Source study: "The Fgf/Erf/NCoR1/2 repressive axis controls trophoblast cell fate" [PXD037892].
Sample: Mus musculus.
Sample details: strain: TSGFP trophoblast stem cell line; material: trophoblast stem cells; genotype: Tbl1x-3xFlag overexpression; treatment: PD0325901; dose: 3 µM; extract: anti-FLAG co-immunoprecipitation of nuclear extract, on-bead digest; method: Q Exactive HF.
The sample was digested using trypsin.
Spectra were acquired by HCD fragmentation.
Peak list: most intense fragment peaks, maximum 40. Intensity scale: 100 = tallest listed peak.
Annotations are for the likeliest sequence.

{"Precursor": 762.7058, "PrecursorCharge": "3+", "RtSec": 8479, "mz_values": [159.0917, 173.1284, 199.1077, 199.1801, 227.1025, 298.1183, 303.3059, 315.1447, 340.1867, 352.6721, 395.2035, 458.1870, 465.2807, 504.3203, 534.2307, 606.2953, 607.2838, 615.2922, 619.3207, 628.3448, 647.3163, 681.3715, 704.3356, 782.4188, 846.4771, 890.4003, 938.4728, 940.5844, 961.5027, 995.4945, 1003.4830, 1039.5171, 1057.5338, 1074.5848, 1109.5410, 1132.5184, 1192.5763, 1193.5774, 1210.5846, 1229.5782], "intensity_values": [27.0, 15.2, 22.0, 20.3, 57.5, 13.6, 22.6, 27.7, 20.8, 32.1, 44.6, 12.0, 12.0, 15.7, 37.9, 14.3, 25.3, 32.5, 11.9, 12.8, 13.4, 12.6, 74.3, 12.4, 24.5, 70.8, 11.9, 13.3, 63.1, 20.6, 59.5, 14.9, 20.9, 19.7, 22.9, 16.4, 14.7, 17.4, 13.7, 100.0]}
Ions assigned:
y3 +GYR 395.20
y5 +PD 607.28
y6 +P 704.34
y6²⁺ 352.67
y8 +EG 890.40
y9 +L 1003.48
y10 +E 1132.52
y11 +P 1229.58
y11²⁺ 615.29
b2 +WQ 315.14
b5 +LTV 628.34
b9 1057.53
b2-NH3 298.12
b6-H2O 681.37
b7-H2O 782.42
b9-H2O 1039.52
internal-PE-CO 199.11
internal-PE 227.10
internal-PEL 340.19
imm. W 159.09
Candidate: WQLTVATEQPELEGPPDGYR
Assignment confidence: fairly high
Molecular formula: C102H152N26O34
Theoretical neutral mass: 2285.0964 Da
Cleavages seen: 9 of 19
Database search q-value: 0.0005
Source protein: Nucleolar RNA helicase 2 (Ddx21, Q9JIK5)
Residues: 775-794